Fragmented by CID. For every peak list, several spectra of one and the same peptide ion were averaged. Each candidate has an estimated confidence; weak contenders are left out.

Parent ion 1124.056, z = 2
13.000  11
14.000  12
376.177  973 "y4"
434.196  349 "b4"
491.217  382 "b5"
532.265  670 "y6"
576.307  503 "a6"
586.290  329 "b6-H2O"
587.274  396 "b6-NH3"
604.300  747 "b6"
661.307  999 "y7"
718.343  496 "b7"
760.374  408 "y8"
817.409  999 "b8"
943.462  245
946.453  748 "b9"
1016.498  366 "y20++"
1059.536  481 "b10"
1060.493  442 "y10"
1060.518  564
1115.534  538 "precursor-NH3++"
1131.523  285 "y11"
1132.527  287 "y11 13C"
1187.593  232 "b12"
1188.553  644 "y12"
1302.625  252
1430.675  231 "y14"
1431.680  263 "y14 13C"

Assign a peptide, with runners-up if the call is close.
TNFAGINVELGANWVEGVN[Deamidated]GGK
Chance of being right: 0.99

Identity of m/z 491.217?
m/z 491.217 is identified as b5, representing the first 5 residues (TNFAG), charge 1+.